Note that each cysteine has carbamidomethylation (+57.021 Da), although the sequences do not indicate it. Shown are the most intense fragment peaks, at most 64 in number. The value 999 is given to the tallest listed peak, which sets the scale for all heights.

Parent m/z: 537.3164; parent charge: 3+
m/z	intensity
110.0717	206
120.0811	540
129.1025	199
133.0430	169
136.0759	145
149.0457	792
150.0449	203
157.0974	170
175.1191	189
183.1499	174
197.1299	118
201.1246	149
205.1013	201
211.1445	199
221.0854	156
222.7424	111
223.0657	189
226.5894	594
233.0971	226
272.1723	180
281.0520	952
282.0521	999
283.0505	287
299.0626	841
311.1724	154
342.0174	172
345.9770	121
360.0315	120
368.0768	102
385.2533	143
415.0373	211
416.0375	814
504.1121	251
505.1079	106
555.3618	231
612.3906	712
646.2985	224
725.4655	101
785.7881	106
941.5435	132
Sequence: TMLPLLSELGGIIPR (prob. 99%)
Mods: none
Calculated monoisotopic mass: 1608.9273 Da
Share of listed intensity explained: 18%
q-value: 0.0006
Species: Arabidopsis thaliana
Residues the ladder does not order: T1-M2, L3-L6, S7-E8, G11-I12
Annotation: y1 175.1191 | a2 205.1013 | b2 233.0971 | y2 272.1723 | y3 385.2533 | y5 555.3618 | y6 612.3906 | y7 725.4655 | y9 941.5435

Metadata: This sample is of Arabidopsis thaliana origin. The sample: strain: Col-0; genotype: wild type; treatment: 15N metabolic labelling. Digestion protease: trypsin. Fragmentation by HCD; spectra measured on Orbitrap Exploris 240.